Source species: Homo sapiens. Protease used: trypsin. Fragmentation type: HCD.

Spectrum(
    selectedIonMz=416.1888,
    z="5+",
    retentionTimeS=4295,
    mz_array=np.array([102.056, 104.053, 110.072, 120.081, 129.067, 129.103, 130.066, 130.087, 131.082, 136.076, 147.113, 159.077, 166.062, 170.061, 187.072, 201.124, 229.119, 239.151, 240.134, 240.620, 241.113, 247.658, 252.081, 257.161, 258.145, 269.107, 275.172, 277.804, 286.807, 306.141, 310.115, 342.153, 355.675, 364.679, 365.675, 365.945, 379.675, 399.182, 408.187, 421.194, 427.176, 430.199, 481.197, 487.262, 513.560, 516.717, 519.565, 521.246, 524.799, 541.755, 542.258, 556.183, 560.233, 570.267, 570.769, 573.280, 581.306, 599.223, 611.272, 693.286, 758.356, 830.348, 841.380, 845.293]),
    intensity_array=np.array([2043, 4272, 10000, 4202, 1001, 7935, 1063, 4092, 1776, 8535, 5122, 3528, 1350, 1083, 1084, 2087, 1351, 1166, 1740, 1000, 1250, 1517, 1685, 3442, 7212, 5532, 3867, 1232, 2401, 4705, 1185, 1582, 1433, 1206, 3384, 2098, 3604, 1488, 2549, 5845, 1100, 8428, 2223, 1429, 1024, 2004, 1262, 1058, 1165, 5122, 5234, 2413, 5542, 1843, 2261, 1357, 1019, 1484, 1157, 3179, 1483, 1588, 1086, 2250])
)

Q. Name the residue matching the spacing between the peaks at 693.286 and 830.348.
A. Observed 137.062, residue mass 137.059, matched to histidine (H).

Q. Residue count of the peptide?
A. It has 18 residues.

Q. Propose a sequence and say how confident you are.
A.
1) MHARDFTVSAMHGDMDQK 0.99

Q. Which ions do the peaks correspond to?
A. Imm-M (104.053); Imm-H (110.072); Imm-F (120.081); y1-H2O+ (129.103); y1-NH3+ (130.087); SA-CO internal (131.082); y1+ (147.113); SA internal (159.077); TV internal (201.124); a2+ (241.113); y2-H2O+ (257.161); y2-NH3+ (258.145); b2+ (269.107); y2+ (275.172); b5++ (306.141); HGD internal (310.115); b6++ (379.675); b7-H2O++ (421.194); SAMH internal (427.176); b7++ (430.199); y8++ (481.197); y9++ (516.717); b14+++ (519.565); y4+ (521.246); y10++ (560.233); b5+ (611.272); y6+ (693.286); y7+ (830.348); b7-H2O+ (841.380)

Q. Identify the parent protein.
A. Eukaryotic initiation factor 4A-I (EIF4A1, P60842), residues 292 to 309.

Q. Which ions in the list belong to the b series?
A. b2, b5, b6, b7 and b14.

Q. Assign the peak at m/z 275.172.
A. That's y2+ at m/z 275.172, in other words the last 2 residues (QK), charge 1+.

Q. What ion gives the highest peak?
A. m/z 110.072 = Imm-H; the immonium ion of histidine.